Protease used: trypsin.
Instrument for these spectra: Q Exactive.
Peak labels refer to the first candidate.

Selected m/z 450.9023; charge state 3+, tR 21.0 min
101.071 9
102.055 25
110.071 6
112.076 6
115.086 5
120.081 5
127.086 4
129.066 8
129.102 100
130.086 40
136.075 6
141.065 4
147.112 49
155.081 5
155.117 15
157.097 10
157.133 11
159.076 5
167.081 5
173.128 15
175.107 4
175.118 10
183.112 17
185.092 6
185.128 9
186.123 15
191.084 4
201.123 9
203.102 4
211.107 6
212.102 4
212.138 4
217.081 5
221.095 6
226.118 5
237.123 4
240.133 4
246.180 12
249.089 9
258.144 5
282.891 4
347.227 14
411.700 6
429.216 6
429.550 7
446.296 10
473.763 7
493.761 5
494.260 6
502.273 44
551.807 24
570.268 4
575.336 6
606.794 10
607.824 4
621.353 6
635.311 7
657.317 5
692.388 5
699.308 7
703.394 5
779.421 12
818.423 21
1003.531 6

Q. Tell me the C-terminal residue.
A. K, lysine.

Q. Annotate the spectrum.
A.
147.11 → y1
246.18 → y2
347.23 → y3
446.30 → y4
575.34 → y5
703.39 → y6
818.42 → y7
473.76 → y8++
1003.53 → y9
502.27 → y9++
551.81 → y10++
249.09 → b2
129.10 → y1-H2O
130.09 → y1-NH3
493.76 → y9-NH3++
185.09 → b2-CH4SO
221.10 → a2
240.13 → int TVG-H2O
258.14 → int TVG
101.07 → imm Q
102.06 → imm E

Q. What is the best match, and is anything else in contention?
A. M[Oxidation]TVGKDQEVTVK [99%]

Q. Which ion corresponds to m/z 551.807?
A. Peak m/z 551.807 -> y10++: the last 10 residues (VGKDQEVTVK), charge 2+.